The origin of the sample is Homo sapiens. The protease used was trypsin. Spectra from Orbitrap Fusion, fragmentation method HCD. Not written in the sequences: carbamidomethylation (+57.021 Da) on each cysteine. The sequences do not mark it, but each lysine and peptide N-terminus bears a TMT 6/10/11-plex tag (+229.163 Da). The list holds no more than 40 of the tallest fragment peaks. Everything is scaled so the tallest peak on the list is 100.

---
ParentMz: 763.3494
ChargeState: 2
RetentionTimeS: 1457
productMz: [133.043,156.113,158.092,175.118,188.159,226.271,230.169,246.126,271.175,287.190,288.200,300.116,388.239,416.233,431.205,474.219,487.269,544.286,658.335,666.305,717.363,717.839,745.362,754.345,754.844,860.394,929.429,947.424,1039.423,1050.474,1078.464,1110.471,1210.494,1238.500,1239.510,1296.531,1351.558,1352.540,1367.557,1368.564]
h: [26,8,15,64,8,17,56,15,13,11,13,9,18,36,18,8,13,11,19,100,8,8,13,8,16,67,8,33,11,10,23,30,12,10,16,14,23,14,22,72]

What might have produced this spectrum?
1. GEAGNSDSMCLR: 99%

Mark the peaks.
m/z 133.043: immonium C(cam)
m/z 158.092: y1-NH3
m/z 175.118: y1
m/z 230.169: intact tag
m/z 271.175: y2-NH3
m/z 287.190: b1
m/z 288.200: y2
m/z 388.239: a2
m/z 416.233: b2
m/z 431.205: y3-NH3
m/z 487.269: b3
m/z 544.286: b4
m/z 658.335: b5
m/z 666.305: y5
m/z 745.362: b6
m/z 754.345: precursor-H2O++
m/z 754.844: precursor-NH3++
m/z 860.394: b7
m/z 929.429: b8-H2O
m/z 947.424: b8
m/z 1039.423: y9
m/z 1050.474: a9
m/z 1078.464: b9
m/z 1110.471: y10
m/z 1210.494: a10
m/z 1238.500: b10
m/z 1239.510: y11
m/z 1351.558: b11

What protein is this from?
Proliferation marker protein Ki-67 (MKI67, P46013), residues 3190 to 3201.

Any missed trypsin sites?
Missed cleavages: none.

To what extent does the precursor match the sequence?
Theoretical m/z = 763.3505, thus error = -1.4 ppm.